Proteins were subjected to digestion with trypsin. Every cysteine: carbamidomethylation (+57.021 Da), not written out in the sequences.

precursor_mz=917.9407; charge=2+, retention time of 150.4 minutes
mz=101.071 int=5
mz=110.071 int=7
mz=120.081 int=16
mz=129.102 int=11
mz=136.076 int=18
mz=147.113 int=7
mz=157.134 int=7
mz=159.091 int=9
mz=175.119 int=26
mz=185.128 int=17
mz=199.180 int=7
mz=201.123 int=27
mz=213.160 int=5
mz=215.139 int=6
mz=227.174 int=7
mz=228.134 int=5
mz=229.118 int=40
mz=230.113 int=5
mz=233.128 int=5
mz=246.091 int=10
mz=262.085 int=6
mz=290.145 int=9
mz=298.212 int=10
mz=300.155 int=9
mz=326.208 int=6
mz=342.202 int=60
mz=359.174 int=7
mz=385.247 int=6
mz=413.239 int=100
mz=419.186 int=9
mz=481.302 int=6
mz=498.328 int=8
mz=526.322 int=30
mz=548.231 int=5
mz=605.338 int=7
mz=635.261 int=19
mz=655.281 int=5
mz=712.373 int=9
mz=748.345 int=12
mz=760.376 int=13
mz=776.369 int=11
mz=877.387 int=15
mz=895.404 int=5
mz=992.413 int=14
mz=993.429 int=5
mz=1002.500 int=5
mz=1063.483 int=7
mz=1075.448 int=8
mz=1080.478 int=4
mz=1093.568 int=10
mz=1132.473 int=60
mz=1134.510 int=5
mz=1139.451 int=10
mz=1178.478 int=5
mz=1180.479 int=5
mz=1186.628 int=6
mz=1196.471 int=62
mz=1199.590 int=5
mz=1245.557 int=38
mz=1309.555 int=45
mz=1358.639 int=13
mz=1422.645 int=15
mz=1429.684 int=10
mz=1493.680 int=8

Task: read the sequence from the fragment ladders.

Given a precursor m/z of 917.9407 and a charge of 2+, the neutral mass equals 1833.867 Da.

From a start of water plus a proton (19.018), the y ions read from the C-terminal end:
y1 175.119: +156.101 = R
y2 290.145: +115.026 = D
y3 419.186: +129.041 = E
y4 548.231: +129.045 = E
y5 635.261: +87.030 = S
y6 748.345: +113.084 = L/I
y7 877.387: +129.042 = E
y8 992.413: +115.026 = D
y9 1139.451: +147.038 = M(+15.99)
y10 1196.471: +57.020 = G
y11 1309.555: +113.084 = L/I
y12 1422.645: +113.090 = L/I
y13 1493.680: +71.035 = A
Gap from the last y ion to MH+: 341.19 = an unresolved gap

Start at 1.007 (a proton) and follow the b series from the N-terminus:
b2 229.118: +228.111 = possibly D + L/I, or E + V, or M + P (order not shown)
b3 342.202: +113.084 = L/I
b4 413.239: +71.037 = A
b5 526.322: +113.083 = L/I

Combined: [gap 228.111]LALLGM(ox)DELSEEDR. These steps give only the mass of each gap. Each L may be isoleucine.

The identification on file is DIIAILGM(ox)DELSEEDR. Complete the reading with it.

The gap of 228.111 is DI, calculated 228.111.
Calculated mass 1833.867 Da; observed 1833.867 Da.

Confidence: secure, 99%
Matched peaks: b4 = 413.239 | y10 = 1196.471 | y10-CH4SO = 1132.473 | b3 = 342.202 | y11 = 1309.555 | b2 = 229.118 | y11-CH4SO = 1245.557 | b5 = 526.322 | a2 = 201.123 | y1 = 175.119 | y5 = 635.261 | internal IA = 185.128 | y12 = 1422.645 | y7 = 877.387 | y8 = 992.413 | y12-CH4SO = 1358.639 | y6 = 748.345 | internal IIA = 298.212 | y9 = 1139.451 | y13-CH4SO = 1429.684 | y2 = 290.145 | y3 = 419.186 | y13 = 1493.680 | a5 = 498.328 | y9-CH4SO = 1075.448 | internal II = 227.174 | internal IA-CO = 157.134 | internal II-CO = 199.180 | a4 = 385.247 | y11^2 = 655.281 | y4 = 548.231